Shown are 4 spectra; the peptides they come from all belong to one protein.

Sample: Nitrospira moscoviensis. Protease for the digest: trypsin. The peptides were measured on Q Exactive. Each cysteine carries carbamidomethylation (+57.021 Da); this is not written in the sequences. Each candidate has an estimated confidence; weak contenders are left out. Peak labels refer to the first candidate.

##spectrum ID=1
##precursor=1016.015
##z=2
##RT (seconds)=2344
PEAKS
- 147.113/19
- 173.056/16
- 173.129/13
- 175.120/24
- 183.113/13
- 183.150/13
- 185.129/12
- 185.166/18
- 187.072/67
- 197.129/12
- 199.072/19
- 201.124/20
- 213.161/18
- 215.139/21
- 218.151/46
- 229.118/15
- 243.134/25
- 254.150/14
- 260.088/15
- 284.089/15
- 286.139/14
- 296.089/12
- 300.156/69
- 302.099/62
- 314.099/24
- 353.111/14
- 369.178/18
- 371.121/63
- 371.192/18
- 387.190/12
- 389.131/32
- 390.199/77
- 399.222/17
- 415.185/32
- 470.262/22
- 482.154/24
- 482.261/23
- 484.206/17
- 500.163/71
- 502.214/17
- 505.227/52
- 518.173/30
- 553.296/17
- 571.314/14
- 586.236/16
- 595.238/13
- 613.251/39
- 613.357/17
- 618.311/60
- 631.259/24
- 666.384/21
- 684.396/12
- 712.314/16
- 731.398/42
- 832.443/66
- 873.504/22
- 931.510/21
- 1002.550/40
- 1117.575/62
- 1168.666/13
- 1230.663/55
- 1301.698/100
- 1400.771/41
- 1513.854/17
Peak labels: 147.11 -> y1 +K; 218.15 -> y2 +A; 390.20 -> y4 +GD; 505.23 -> y5 +D; 618.31 -> y6 +L; 731.40 -> y7 +L; 832.44 -> y8 +T; 931.51 -> y9 +V; 1002.55 -> y10 +A; 1117.58 -> y11 +D; 1230.66 -> y12 +L; 1301.70 -> y13 +A; 1400.77 -> y14 +V; 1513.85 -> y15 +L; 389.13 -> b4; 518.17 -> b5 +E; 631.26 -> b6 +L; 201.12 -> y2-17; 199.07 -> b2-18; 314.10 -> b3-18; 371.12 -> b4-18; 500.16 -> b5-18; 613.25 -> b6-18; 712.31 -> b7-18; 173.06 -> DG internal; 185.13 -> AL internal; 185.17 -> LV-28 internal; 187.07 -> GE internal; 197.13 -> TL-18 internal; 213.16 -> LV internal; 215.14 -> TL internal; 229.12 -> LD internal; 243.13 -> EL internal; 260.09 -> SDG internal; 284.09 -> DGE-18 internal; 286.14 -> DAV internal; 300.16 -> GEL internal; 302.10 -> DGE internal; 371.19 -> ALDA internal; 387.19 -> DAVT internal; 399.22 -> GELV internal; 415.19 -> DGEL internal
Best hit: ESDGELVALDAVTLLDGDAK
Estimated probability: 99%

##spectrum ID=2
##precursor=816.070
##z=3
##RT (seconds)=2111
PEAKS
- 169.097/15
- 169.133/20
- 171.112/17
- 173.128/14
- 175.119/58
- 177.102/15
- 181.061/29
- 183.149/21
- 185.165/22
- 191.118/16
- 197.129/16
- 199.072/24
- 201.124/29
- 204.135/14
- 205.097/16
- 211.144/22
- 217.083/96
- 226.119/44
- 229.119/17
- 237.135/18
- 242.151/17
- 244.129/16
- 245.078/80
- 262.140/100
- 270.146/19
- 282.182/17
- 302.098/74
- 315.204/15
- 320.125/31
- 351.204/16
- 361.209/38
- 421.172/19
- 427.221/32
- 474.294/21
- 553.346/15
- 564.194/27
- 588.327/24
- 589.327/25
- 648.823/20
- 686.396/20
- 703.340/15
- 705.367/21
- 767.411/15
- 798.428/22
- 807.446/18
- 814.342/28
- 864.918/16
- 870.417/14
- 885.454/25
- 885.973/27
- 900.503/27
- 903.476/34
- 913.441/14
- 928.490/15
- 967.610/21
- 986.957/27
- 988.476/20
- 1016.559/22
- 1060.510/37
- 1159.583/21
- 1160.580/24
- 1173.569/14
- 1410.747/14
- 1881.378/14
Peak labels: 262.14 -> y2 +DK; 361.21 -> y3 +V; 474.29 -> y4 +I; 589.33 -> y5 +D; 900.50 -> y8 +PLT; 245.08 -> b2 +DE; 302.10 -> b3 +G; 564.19 -> b5 +FD; 814.34 -> b7 +IH; 986.96 -> b17(2+); 244.13 -> y2-18; 217.08 -> a2; 320.13 -> GFD internal; 427.22 -> PLTD internal
Best hit: DEGFDIHVFDRNTPLTDIVDK
Estimated probability: 99%

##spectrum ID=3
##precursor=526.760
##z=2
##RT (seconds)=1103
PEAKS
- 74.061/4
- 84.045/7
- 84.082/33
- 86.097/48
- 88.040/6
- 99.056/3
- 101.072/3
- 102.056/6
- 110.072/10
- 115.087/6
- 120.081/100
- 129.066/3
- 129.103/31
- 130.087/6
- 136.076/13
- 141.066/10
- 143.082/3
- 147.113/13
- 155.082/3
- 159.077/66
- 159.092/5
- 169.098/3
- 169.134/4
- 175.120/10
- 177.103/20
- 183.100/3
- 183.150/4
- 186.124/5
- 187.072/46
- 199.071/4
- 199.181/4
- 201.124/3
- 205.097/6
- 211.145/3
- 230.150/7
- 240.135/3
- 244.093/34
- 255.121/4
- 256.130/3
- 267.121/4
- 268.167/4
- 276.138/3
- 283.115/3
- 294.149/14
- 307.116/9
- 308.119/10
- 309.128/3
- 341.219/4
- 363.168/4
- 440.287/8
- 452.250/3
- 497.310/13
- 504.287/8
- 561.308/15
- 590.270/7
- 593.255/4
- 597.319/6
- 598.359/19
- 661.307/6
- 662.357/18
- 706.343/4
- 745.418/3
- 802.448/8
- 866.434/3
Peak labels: 147.11 -> y1 +K; 294.15 -> y2 +M[Oxidation]; 504.29 -> y4 +PL; 561.31 -> y5 +G; 662.36 -> y6 +T; 187.07 -> b2 +DA; 244.09 -> b3 +G; 129.10 -> y1-18; 130.09 -> y1-17; 230.15 -> y2-64; 276.14 -> y2-18; 440.29 -> y4-64; 497.31 -> y5-64; 598.36 -> y6-64; 802.45 -> y8-64; 88.04 -> a1; 159.08 -> a2; 101.07 -> AG-28 internal; 129.07 -> AG internal; 155.08 -> GP internal; 177.10 -> GF-28 internal; 183.15 -> PL-28 internal; 205.10 -> GF internal; 211.15 -> PL internal; 256.13 -> TGP internal; 268.17 -> GPL internal; 363.17 -> GFTG internal; 74.06 -> Imm-T; 84.08 -> Imm-K-17; 86.10 -> Imm-L/I; 120.08 -> Imm-F
Best hit: DAGFTGPLM[Oxidation]K
Estimated probability: 99%

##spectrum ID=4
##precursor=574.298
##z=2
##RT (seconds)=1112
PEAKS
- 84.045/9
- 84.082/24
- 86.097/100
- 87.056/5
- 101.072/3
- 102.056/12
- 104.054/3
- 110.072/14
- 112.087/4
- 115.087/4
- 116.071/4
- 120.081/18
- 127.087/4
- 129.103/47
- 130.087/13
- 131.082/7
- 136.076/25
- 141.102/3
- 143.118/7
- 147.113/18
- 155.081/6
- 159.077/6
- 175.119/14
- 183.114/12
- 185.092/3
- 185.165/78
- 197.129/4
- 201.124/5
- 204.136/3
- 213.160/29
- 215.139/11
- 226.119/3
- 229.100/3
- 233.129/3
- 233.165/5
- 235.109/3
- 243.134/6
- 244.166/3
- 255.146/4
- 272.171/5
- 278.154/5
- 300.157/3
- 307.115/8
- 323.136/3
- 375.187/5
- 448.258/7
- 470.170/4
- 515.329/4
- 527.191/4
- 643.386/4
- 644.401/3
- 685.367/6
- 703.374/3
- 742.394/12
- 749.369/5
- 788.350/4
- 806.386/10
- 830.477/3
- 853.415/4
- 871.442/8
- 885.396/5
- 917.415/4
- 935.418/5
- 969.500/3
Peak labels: 147.11 -> y1 +K; 278.15 -> y2 +M; 448.26 -> y4 +GL; 749.37 -> y7 +PGM[Oxidation]; 375.19 -> y7(2+); 806.39 -> y8 +G; 935.42 -> y9 +E; 213.16 -> b2 +VL; 129.10 -> y1-18; 130.09 -> y1-17; 685.37 -> y7-64; 742.39 -> y8-64; 917.42 -> y9-18; 185.17 -> a2; 127.09 -> GP-28 internal; 155.08 -> GP internal; 215.14 -> LE-28 internal; 243.13 -> LE internal; 300.16 -> LEG internal; 84.05 -> Imm-E-18; 84.08 -> Imm-K-17; 86.10 -> Imm-L/I; 102.06 -> Imm-E; 104.05 -> Imm-M
Best hit: VLEGPGM[Oxidation]GLMK
Estimated probability: 99%

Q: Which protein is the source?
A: ATP-citrate lyase, beta subunit (aclB, A0A0K2G827).

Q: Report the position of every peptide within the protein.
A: VLEGPGMGLMK (4-14), DAGFTGPLMK (157-166), ESDGELVALDAVTLLDGDAK (196-215), DEGFDIHVFDRNTPLTDIVDK (374-394).

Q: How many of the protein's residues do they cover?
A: Sequence coverage: 62/398 residues, 16%.